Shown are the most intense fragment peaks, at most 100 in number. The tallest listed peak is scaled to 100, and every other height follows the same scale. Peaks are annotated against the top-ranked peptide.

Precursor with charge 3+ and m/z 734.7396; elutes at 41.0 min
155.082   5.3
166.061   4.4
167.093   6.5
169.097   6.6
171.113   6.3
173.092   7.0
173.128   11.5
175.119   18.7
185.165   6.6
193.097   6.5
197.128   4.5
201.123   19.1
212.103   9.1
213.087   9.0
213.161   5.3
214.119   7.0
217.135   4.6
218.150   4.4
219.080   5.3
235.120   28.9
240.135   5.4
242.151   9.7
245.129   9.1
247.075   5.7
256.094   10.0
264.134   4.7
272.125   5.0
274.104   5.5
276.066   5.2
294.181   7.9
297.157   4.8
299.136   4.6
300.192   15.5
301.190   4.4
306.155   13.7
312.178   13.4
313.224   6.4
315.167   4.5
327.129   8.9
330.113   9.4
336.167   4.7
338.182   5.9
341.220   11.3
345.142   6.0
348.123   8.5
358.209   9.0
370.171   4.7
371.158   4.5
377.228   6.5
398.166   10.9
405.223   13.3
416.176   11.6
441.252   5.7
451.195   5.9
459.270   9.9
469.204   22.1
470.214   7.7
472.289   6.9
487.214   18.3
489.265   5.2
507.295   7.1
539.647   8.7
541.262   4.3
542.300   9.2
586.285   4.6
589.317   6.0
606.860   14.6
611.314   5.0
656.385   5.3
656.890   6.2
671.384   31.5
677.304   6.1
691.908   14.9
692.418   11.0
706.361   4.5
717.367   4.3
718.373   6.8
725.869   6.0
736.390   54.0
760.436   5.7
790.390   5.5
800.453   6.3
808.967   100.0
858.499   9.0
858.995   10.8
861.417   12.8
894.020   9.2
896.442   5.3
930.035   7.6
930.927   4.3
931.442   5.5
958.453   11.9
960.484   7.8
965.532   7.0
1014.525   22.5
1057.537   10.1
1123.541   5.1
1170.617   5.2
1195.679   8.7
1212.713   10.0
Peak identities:
mz,ion
175.119,y1
472.289,y4
1212.713,y11
606.860,y11++
656.385,y12++
691.908,y13++
760.436,y14++
808.967,y15++
858.499,y16++
894.020,y17++
274.104,b3
345.142,b4
416.176,b5
487.214,b6
586.285,b7
358.209,y3-NH3
1195.679,y11-NH3
800.453,y15-NH3++
256.094,b3-H2O
327.129,b4-H2O
398.166,b5-H2O
469.204,b6-H2O
214.119,int. AAA
242.151,int. AAV
306.155,int. PHA
315.167,int. TAAA
405.223,int. AVPH
656.890,y12++ 13C
858.995,y16++ 13C
Assignment: N[Deamidated]GTAAAVPHAVPTATTLRPLSR
Conf.: very high
Runners-up: none close
Mods: deamidation on N1; Precursor mass error: +2.4 ppm; Stretches of unproven order: N1-T3, P12-R18, P19-S21

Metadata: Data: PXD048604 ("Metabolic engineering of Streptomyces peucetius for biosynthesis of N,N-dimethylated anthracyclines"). Species: Streptomyces peucetius subsp. caesius. Digestion enzyme: trypsin. Fragment spectra were generated by HCD and measured on Q Exactive HF.